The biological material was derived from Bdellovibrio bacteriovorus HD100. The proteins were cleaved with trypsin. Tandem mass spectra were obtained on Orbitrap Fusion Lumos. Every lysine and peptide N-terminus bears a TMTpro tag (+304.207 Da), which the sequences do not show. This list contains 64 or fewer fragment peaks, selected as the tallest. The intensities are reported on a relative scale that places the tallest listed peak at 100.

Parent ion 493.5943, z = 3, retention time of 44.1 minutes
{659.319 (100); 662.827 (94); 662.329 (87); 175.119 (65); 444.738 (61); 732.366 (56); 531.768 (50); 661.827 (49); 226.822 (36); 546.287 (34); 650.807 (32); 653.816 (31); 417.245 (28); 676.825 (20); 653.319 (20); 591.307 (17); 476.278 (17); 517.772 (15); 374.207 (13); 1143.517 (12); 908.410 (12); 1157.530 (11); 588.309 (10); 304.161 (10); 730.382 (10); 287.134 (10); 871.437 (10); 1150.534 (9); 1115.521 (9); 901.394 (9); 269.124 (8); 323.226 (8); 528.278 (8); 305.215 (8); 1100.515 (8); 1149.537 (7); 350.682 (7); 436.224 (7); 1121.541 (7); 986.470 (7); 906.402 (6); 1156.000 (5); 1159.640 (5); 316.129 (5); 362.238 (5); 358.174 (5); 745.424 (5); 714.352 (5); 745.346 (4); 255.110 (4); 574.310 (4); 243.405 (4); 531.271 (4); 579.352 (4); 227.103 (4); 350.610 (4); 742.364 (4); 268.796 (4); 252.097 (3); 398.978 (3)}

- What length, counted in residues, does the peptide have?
  It has 9 residues.

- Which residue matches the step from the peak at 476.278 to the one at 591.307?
  Observed 115.029, residue mass 115.027, matched to aspartate (D).

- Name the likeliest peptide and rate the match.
  GNDRWEIER
P(correct): 99%
Other possibilities: none

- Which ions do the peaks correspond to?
  - y1, 175.119
- y2-17, 287.134
- y2, 304.161
- cleaved tag, 305.215
- y5-17^2, 358.174
- b1, 362.238
- b4^2, 374.207
- y3, 417.245
- y6-17^2, 436.224
- y6^2, 444.738
- b2, 476.278
- y4-18, 528.278
- b6^2, 531.768
- y4, 546.287
- b7^2, 588.309
- b3, 591.307
- y5-18, 714.352
- b4-17, 730.382
- y5, 732.366
- y6-17, 871.437
- y7-17, 986.470
- y8-17, 1100.515